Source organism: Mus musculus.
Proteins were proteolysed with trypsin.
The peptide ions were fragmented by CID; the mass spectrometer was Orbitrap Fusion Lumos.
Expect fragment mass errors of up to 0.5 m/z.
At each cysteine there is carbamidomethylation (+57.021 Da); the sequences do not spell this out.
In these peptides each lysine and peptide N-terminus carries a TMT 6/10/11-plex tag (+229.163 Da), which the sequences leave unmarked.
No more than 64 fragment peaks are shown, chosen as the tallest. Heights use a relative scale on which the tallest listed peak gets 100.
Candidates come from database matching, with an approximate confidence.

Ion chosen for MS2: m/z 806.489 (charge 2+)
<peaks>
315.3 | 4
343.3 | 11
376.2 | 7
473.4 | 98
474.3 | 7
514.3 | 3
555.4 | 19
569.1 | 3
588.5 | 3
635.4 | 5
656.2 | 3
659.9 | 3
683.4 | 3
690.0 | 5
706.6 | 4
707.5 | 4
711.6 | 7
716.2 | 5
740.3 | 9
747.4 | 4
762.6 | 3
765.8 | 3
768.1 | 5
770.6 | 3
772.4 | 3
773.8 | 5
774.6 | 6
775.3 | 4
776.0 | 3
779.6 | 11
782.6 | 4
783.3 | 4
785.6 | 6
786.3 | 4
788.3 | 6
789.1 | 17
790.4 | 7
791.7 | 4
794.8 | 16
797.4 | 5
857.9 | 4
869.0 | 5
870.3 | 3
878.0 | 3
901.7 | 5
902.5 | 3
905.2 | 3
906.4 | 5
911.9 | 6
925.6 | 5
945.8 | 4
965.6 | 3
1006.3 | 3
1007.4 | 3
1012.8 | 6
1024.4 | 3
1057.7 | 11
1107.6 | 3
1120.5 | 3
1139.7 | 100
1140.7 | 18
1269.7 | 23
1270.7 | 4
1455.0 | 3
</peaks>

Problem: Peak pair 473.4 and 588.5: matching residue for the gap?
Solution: The peaks are 115.1 apart, matching aspartate (D) with residue mass 115.0.

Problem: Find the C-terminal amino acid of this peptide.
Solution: Lysine, i.e. K.

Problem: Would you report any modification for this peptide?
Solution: Nope.

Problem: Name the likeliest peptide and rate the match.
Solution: IPDGVVTLDPK [99%]

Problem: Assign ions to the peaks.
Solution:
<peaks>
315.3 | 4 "a1"
343.3 | 11 "b1"
376.2 | 7 "y1"
473.4 | 98 "y2"
474.3 | 7 "y2 M+1"
514.3 | 3 "?"
555.4 | 19 "b3"
569.1 | 3 "?"
588.5 | 3 "y3"
635.4 | 5 "y10 2+"
656.2 | 3 "?"
659.9 | 3 "?"
683.4 | 3 "?"
690.0 | 5 "?"
706.6 | 4 "?"
707.5 | 4 "?"
711.6 | 7 "?"
716.2 | 5 "?"
740.3 | 9 "?"
747.4 | 4 "?"
762.6 | 3 "?"
765.8 | 3 "?"
768.1 | 5 "?"
770.6 | 3 "?"
772.4 | 3 "?"
773.8 | 5 "?"
774.6 | 6 "?"
775.3 | 4 "?"
776.0 | 3 "?"
779.6 | 11 "?"
782.6 | 4 "?"
783.3 | 4 "?"
785.6 | 6 "y5-NH3"
786.3 | 4 "?"
788.3 | 6 "?"
789.1 | 17 "?"
790.4 | 7 "?"
791.7 | 4 "?"
794.8 | 16 "?"
797.4 | 5 "?"
857.9 | 4 "?"
869.0 | 5 "?"
870.3 | 3 "?"
878.0 | 3 "?"
901.7 | 5 "y6"
902.5 | 3 "y6 M+1"
905.2 | 3 "?"
906.4 | 5 "?"
911.9 | 6 "?"
925.6 | 5 "?"
945.8 | 4 "?"
965.6 | 3 "?"
1006.3 | 3 "?"
1007.4 | 3 "?"
1012.8 | 6 "?"
1024.4 | 3 "?"
1057.7 | 11 "y8"
1107.6 | 3 "?"
1120.5 | 3 "?"
1139.7 | 100 "b9"
1140.7 | 18 "b9 M+1"
1269.7 | 23 "y10"
1270.7 | 4 "y10 M+1"
1455.0 | 3 "?"
</peaks>

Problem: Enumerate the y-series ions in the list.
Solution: y1, y2, y3, y6, y8 and y10.

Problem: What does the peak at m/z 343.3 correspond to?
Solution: The ion b1 gives the peak at m/z 343.3; it corresponds to the first residue (I), charge 1+.

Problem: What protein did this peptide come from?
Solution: Calsyntenin-1 (Clstn1, Q9EPL2), residues 373 to 383.

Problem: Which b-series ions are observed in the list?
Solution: b1, b3 and b9.